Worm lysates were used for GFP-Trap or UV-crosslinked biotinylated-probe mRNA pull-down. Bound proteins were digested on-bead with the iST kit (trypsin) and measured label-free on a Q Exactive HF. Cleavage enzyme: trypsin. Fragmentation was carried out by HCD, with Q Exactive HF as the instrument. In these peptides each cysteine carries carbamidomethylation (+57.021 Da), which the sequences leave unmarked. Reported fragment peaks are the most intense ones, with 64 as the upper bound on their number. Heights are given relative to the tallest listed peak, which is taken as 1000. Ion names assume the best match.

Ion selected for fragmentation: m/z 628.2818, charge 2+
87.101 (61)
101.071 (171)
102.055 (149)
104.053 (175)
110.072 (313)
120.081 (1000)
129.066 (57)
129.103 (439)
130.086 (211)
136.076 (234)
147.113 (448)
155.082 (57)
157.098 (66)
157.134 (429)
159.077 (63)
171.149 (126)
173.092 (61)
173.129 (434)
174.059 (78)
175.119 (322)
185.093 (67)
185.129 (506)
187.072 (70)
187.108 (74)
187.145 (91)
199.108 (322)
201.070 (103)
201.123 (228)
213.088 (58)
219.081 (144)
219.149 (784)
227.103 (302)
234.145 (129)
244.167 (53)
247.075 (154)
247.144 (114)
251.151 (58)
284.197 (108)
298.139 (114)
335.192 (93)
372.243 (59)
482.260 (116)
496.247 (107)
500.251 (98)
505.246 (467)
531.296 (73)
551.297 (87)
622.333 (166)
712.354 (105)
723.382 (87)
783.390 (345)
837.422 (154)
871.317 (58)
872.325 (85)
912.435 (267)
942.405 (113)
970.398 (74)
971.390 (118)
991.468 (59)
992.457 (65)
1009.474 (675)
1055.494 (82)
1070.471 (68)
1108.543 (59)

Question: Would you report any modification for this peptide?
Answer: No reportable modification.

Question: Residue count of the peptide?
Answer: 11 residues long.

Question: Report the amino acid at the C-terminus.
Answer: Residue: lysine (K).

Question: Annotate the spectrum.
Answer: E immonium 102.055, M immonium 104.053, F immonium 120.081, y1-H2O 129.103, y1-NH3 130.086, y1 147.113, a2 219.081, y2 234.145, b2 247.075, int(PEA) 298.139, y3 335.192, y4 482.260, y9^2 505.246, y6 712.354, y7 783.390, y8 912.435, y9-H2O 991.468, y9-NH3 992.457

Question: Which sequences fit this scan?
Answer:
#1 MDPEATEFTSK | 99%
Probable co-eluting peptide: FVGDNTAYNVR, 2+, precursor 628.31. Ions: y1 175.119, b2 247.144, y4 551.297, y5 622.333, y6 723.382, y7 837.422, y9 1009.474, y10 1108.543